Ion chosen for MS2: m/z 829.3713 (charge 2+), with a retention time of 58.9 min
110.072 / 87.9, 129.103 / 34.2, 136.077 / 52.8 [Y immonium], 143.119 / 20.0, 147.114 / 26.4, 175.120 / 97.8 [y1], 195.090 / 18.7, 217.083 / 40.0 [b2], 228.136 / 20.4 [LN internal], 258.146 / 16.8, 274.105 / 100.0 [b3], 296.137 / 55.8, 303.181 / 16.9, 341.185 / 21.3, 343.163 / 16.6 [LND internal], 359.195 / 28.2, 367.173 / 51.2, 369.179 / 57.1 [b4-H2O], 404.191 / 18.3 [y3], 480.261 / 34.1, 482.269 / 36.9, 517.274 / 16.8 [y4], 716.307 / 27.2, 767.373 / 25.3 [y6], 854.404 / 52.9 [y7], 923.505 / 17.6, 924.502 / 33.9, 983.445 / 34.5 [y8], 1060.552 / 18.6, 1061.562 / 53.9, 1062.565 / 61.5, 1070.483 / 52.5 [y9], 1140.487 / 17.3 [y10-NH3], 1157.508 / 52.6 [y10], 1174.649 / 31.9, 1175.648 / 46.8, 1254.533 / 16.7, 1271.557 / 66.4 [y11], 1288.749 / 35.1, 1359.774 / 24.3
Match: TDGLNSSESSYLNDR
Confidence in the match: firm, 99%
Alternatives: none
PTMs: none; Formula: C66H104N20O30; Calculated monoisotopic mass: 1656.7227 Da; Measured neutral mass: 1656.728 Da; Stretches of unproven order: T1-D2, S10-Y11, N13-D14

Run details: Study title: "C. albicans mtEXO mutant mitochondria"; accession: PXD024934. The sample originates from Candida albicans. Sample details: material: isolated mitochondria; extract: FASP trypsin digest. Protease for the digest: trypsin. Peptides were fragmented with HCD and the spectra were recorded on LTQ Orbitrap Elite.